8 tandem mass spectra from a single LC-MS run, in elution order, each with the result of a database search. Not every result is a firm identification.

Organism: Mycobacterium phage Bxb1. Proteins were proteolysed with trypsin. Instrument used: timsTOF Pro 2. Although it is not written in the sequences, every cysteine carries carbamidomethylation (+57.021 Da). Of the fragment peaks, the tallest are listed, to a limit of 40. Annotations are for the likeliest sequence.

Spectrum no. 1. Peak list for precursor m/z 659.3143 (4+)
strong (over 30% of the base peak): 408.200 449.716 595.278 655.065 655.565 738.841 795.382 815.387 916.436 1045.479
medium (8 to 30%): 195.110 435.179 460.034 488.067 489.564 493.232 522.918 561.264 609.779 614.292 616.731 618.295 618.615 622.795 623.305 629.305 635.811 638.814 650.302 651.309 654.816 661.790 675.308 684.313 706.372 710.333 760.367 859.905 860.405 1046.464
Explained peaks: 815.387 -> y7; 738.841 -> b15++; 1045.479 -> y9; 408.200 -> y7++; 916.436 -> y8; 795.382 -> b16++; 655.065 -> parent-NH3++++; 449.716 -> y8-H2O++; 595.278 -> b12++; 654.816 -> parent-H2O++++; 561.264 -> b5; 710.333 -> b14++; 860.405 -> b17++ iso1; 859.905 -> b17++; 618.295 -> b6
Best candidate: M(ox)KPTSGKEADGAMVGIETPTGSYYK
Estimated confidence: 90%
Alternatives: none in contention
Precursor error: -2.7 ppm

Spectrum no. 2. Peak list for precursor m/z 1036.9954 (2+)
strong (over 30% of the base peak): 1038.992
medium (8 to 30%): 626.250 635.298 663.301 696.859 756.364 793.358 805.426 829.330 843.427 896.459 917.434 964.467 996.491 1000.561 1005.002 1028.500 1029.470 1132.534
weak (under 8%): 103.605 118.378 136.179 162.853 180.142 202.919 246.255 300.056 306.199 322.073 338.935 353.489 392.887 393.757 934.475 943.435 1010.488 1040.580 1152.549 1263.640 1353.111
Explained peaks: 663.301 -> b6; 1005.002 -> parent-CH4SO++; 1028.500 -> parent-NH3++; 1132.534 -> y9-H2O; 805.426 -> y6; 696.859 -> y11-H2O++; 1263.640 -> y10; 934.475 -> y7; 1010.488 -> b9
Best candidate: ALYEGEFLSEEM(ox)NQLRK
Estimated confidence: 90%
Alternatives: none in contention
Precursor error: -5.9 ppm

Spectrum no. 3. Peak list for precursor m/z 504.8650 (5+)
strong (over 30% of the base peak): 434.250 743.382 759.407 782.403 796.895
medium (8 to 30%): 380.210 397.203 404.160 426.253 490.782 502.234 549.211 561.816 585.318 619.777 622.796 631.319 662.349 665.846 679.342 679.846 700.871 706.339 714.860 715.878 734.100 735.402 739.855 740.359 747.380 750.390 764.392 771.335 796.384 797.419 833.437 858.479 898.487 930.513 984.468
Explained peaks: 759.407 -> y6; 434.250 -> y3; 662.349 -> y5; 380.210 -> y6++; 397.203 -> int. PDAI; 740.359 -> b13++ iso1; 739.855 -> b13++; 796.384 -> b14++; 858.479 -> y7
Best candidate: AYYDAERRPDAIGLAVPLDMRK
Estimated confidence: 60%
Alternatives: none in contention

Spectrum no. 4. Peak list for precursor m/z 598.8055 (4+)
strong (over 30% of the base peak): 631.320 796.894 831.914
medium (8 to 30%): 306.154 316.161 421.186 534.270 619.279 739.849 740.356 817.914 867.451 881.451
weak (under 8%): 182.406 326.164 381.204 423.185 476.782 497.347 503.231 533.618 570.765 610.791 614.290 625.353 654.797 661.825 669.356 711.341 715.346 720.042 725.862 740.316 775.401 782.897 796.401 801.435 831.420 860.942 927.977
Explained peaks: 631.320 -> y5; 831.914 -> b15++; 881.451 -> b16++; 740.356 -> b13++ iso1; 534.270 -> y4; 739.849 -> b13++; 421.186 -> y3; 306.154 -> y2; 316.161 -> y5++; 619.279 -> b10++; 720.042 -> y19+++; 614.290 -> y5-NH3; 801.435 -> y7; 711.341 -> b12++; 654.797 -> b11++; 796.401 -> b14++
Best candidate: AYYDAERRPDAIGLAVPLDMR
Estimated confidence: 99%
Alternatives: none in contention
Precursor error: -3.2 ppm

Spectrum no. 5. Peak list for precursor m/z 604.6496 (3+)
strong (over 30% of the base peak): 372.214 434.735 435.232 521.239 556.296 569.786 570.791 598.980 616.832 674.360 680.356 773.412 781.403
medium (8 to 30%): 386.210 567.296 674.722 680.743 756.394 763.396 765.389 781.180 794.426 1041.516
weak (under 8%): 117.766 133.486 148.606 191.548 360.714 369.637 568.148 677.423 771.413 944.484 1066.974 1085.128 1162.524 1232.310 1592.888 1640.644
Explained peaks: 674.360 -> b5; 680.356 -> y6; 781.403 -> y7; 569.786 -> y10++; 434.735 -> b7++; 763.396 -> y7-H2O; 1041.516 -> y9; 386.210 -> b6++; 771.413 -> b6
Best candidate: FLHYIPPYTGEVTFK
Estimated confidence: 90%
Alternatives: none in contention
Precursor error: -1.3 ppm

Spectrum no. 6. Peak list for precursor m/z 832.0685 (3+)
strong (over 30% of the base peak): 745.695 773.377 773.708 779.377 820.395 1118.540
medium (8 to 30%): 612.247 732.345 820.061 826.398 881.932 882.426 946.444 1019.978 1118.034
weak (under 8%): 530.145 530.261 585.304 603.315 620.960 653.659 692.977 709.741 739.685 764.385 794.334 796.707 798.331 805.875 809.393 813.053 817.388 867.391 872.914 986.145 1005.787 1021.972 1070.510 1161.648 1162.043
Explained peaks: 745.695 -> y21+++; 779.377 -> y22+++; 826.398 -> parent-NH3+++; 1118.034 -> y21++; 946.444 -> y18++; 1019.978 -> y19++; 881.932 -> y17++; 732.345 -> b7; 585.304 -> b6-H2O; 603.315 -> b6; 872.914 -> y17-H2O++
Best candidate: ASTPVFEPGTDSHYSNAATLLMGK
Estimated confidence: 60%
Alternatives: none in contention

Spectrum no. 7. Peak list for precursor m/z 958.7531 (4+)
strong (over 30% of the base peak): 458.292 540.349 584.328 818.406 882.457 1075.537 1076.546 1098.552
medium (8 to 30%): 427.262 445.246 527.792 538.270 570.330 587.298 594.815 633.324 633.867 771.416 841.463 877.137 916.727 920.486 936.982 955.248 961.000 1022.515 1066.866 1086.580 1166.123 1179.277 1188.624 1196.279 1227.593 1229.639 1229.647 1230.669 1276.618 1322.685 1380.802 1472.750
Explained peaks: 540.349 -> b5; 818.406 -> y22+++; 458.292 -> y4; 1076.546 -> y10 iso1; 584.328 -> b12++; 1075.537 -> y10; 1086.580 -> b21++; 633.867 -> b13++; 1188.624 -> y11; 427.262 -> b4; 538.270 -> y10++; 527.792 -> b11++; 1229.647 -> b24++; 594.815 -> y11++; 1322.685 -> b25++; 445.246 -> y8++; 587.298 -> y16+++
Best candidate: VAQKIPMGATGIVIPHWTGDVSAQWIGEGDMKPITK
Estimated confidence: 90%
Alternatives: none in contention
Precursor error: -0.5 ppm

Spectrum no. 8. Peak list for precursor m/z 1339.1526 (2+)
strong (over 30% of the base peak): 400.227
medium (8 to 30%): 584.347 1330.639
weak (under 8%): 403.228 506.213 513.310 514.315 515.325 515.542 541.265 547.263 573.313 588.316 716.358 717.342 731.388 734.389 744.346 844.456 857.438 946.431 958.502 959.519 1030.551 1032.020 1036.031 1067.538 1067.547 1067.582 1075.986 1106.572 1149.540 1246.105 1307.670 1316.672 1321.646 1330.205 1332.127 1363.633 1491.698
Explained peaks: 400.227 -> y3; 584.347 -> y5; 1330.639 -> parent-NH3++; 857.438 -> b9; 844.456 -> y7; 958.502 -> y8; 744.346 -> b8; 731.388 -> y6; 1246.105 -> y23++; 513.310 -> y4
Best candidate: SVTDAAAQILMNM(ox)QGTANLM(ox)AIPQR
Estimated confidence: 45%
Alternatives: SVTDAAAQILM(ox)NMQGTANLM(ox)AIPQR - 45%